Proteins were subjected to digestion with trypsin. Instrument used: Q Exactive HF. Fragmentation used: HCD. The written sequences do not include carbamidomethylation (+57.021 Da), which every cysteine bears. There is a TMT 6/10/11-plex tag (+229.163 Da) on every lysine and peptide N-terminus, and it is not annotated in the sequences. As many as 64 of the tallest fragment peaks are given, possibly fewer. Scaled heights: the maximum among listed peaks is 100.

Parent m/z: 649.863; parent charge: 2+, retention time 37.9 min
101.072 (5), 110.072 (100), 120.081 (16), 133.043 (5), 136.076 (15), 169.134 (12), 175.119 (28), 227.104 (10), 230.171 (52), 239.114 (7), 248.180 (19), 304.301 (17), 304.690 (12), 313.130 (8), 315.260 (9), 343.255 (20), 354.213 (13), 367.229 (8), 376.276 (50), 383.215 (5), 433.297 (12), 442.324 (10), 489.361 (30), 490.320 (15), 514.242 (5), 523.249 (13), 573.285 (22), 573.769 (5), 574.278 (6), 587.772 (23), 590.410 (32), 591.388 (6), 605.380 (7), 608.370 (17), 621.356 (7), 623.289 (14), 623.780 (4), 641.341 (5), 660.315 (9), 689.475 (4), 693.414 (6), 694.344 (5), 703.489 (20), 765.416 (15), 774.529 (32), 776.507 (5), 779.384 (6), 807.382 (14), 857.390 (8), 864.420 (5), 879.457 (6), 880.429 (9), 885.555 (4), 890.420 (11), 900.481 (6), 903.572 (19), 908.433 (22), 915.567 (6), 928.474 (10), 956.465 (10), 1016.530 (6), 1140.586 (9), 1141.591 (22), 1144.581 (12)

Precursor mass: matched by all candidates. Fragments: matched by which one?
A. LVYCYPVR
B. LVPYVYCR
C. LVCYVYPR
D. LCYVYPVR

Answer: A

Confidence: 0.99
Peak annotations: 133.043 C(cam) immonium; 136.076 Y immonium; 175.119 y1; 230.171 cleaved tag; 315.260 a1; 343.255 b1; 354.213 y3-NH3; 442.324 b2; 605.380 b3; 641.341 p-NH3^2; 694.344 y5; 765.416 b4; 857.390 y6; 900.481 a5; 928.474 b5; 956.465 y7